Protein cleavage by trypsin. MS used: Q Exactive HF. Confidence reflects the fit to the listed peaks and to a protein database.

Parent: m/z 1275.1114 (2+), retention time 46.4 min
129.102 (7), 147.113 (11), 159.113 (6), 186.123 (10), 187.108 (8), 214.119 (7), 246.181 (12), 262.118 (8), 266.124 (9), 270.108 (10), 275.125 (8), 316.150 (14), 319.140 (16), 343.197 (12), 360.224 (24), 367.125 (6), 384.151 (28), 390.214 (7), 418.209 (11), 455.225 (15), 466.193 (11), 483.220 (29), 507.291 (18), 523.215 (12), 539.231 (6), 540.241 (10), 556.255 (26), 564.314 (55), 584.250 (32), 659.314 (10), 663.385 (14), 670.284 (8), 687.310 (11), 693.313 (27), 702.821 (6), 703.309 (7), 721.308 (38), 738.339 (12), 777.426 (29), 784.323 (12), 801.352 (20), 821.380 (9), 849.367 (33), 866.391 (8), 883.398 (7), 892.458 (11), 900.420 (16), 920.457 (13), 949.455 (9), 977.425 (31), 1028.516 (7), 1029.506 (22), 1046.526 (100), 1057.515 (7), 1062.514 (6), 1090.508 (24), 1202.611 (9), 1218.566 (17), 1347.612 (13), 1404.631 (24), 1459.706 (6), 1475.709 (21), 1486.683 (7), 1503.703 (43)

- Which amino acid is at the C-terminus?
  Residue: lysine (K).

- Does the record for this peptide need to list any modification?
  None.

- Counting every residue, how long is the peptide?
  It contains 23 residues.

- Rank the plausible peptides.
  SVEMHHQQLQEGVPGDNVGFNVK (near certain, 99%)

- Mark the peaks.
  {"129.10": "y1-18", "147.11": "y1", "159.11": "a2", "186.12": "int. NV-28", "187.11": "b2", "214.12": "int. NV", "246.18": "y2", "262.12": "int. FN", "266.12": "int. HQ", "270.11": "int. PGD", "275.13": "int. HH", "316.15": "b3", "319.14": "int. GFN", "343.20": "y3-17", "360.22": "y3", "384.15": "int. PGDN", "418.21": "int. NVGF", "483.22": "int. PGDNV", "507.29": "y4", "540.24": "int. PGDNVG", "556.26": "a5", "564.31": "y5", "584.25": "b5", "663.39": "y6", "693.31": "a6", "702.82": "b12^2+", "721.31": "b6", "777.43": "y7", "849.37": "b7", "892.46": "y8", "977.43": "b8", "1028.52": "y10-18", "1029.51": "y10-17", "1046.53": "y10", "1062.51": "a9", "1090.51": "b9", "1202.61": "y12", "1218.57": "b10", "1347.61": "b11", "1404.63": "b12", "1459.71": "y14", "1475.71": "a13", "1486.68": "b13-17", "1503.70": "b13"}

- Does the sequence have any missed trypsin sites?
  Missed sites: 0.

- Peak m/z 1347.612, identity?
  m/z 1347.612 is due to b11, that is, the first 11 residues (SVEMHHQQLQE), charge 1+.